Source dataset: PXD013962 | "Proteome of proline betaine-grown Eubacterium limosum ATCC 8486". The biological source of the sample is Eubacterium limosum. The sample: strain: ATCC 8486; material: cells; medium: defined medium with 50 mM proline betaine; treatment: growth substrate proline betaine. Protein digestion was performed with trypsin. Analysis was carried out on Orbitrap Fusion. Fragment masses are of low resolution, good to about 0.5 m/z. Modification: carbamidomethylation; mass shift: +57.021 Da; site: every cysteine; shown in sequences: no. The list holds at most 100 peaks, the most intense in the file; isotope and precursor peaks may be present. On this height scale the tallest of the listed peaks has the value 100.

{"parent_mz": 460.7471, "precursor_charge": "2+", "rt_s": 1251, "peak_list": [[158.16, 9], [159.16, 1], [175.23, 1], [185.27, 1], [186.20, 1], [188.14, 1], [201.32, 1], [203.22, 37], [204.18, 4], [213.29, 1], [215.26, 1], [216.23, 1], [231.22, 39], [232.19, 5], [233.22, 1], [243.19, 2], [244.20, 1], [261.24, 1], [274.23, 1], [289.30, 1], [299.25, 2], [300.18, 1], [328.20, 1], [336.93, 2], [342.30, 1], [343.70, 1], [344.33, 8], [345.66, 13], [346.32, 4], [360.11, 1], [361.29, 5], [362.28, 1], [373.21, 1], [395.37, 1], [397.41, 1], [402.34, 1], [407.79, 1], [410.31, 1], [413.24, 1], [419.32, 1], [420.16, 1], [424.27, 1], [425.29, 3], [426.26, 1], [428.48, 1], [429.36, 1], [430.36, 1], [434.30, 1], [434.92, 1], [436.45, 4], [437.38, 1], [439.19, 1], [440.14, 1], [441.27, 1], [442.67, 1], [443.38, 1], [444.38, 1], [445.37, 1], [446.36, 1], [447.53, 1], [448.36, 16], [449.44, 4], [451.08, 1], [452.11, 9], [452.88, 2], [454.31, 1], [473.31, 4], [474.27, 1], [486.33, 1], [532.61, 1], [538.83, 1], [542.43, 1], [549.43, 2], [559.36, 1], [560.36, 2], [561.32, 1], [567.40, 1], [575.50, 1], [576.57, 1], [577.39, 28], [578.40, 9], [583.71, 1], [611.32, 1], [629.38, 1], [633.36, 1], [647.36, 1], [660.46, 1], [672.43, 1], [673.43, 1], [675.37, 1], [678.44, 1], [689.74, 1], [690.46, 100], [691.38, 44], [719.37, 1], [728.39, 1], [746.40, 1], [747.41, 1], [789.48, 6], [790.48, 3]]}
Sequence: MVIESSVR
Confidence: 0.99
Elemental formula: C38H69N11O13S
Precursor error: -0.1 ppm
Matched intensity: 82%
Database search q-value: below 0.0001
Fragment annotation: 690.46 -> y6, 691.38 -> y6 M+1, 231.22 -> b2, 203.22 -> a2, 577.39 -> y5, 448.36 -> y4, 345.66 -> y6++, 158.16 -> y1-NH3, 578.40 -> y5 M+1, 452.11 -> prec-H2O++, 344.33 -> b3, 789.48 -> y7, 361.29 -> y3, 473.31 -> b4, 449.44 -> y4 M+1, 790.48 -> y7 M+1, 474.27 -> b4 M+1, 362.28 -> y3 M+1